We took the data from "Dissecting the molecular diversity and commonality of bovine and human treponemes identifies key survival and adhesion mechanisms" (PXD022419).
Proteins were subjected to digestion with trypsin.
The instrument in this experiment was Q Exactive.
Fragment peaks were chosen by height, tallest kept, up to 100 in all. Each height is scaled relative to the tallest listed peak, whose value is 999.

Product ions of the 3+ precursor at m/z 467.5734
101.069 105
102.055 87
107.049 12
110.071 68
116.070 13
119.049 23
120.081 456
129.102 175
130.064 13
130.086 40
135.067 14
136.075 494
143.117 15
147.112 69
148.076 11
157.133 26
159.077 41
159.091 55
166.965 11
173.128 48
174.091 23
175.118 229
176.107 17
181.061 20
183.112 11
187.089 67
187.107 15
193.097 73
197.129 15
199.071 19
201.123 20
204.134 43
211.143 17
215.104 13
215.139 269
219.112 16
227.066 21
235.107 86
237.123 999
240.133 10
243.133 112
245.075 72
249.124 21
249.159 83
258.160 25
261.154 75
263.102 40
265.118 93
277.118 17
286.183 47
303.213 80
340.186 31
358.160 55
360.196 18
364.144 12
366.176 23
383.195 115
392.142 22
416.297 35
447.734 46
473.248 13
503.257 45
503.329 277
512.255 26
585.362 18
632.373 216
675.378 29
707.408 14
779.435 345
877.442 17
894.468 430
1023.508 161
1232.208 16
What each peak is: Imm-E (102.055), Imm-F (120.081), Imm-Y (136.075), internal-SI-CO (173.128), y1 (175.118), internal-SI-H2O (183.112), internal-SI (201.123), internal-LE-CO (215.139), internal-ED-H2O (227.066), internal-DF-CO (235.107), a2 (237.123), internal-LE (243.133), internal-ED (245.075), internal-FE-CO (249.124), internal-DF (263.102), b2 (265.118), internal-FE (277.118), y2-NH3 (286.183), y2 (303.213), internal-LED (358.160), internal-EDF (392.142), y3 (416.297), y7²⁺ (447.734), y8-H2O²⁺ (503.257), y4 (503.329), y8²⁺ (512.255), y5 (632.373), y6 (779.435), y7-NH3 (877.442), y7 (894.468), y8 (1023.508)
Possible sequences: {"TYLEDFESIKR": "99%"}
Modified residues: none
Chemical formula: C63H97N15O21
Monoisotopic mass: 1399.6983 Da
Mass error: +0.0 ppm
Explained intensity: 76%
Cleavages seen: 9 of 10
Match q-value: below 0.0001
From protein: Uncharacterized protein (HMPREF9195_02108, A0AA87NQF4)
Residues: 646-656
Measured neutral mass: 1399.698 Da
Residues the ladder does not order: T1-Y2